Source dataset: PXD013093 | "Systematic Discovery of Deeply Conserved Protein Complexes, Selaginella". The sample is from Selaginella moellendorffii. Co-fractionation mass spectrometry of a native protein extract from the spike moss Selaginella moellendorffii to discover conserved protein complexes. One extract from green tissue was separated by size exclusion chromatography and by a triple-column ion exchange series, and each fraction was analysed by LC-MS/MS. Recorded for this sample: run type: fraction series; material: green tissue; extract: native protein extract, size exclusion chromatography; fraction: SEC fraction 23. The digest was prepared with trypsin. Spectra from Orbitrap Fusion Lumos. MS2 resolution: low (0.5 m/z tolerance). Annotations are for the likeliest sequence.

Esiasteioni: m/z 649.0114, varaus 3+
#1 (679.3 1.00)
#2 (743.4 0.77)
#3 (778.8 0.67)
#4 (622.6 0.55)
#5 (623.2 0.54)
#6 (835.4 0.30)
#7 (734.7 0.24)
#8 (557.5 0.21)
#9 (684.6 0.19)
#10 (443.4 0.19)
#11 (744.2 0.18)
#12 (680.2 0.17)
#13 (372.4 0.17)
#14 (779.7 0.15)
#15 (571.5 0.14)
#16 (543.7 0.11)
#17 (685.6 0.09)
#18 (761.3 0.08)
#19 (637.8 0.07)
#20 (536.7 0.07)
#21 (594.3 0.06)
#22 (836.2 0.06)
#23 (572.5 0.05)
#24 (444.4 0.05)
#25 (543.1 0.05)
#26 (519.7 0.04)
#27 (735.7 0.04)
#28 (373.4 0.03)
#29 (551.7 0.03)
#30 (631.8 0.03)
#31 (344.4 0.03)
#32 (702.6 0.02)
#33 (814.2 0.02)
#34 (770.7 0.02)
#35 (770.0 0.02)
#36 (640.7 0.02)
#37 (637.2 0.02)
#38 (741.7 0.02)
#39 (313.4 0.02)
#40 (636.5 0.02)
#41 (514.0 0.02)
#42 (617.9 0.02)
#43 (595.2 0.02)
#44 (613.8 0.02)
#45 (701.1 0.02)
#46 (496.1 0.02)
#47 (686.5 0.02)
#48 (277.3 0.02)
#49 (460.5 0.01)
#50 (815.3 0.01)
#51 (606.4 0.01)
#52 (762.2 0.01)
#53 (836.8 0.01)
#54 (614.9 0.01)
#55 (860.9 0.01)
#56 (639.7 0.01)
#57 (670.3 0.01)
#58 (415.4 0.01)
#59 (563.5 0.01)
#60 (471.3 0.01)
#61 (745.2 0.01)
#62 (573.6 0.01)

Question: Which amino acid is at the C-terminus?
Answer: The residue is lysine (K).

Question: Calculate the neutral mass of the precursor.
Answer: 1944.012 Da, where the mass equals 3 times (m/z − 1.00728).

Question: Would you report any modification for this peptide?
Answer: No modifications to list.

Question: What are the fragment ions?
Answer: 679.3 = y12++, 743.4 = y13++ +Q, 778.8 = y14++ +A, 835.4 = y15++ +L, 622.6 = y11++ or b11++

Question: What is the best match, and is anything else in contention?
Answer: EFLAQLGDLQQTHVFAK
Match confidence: confident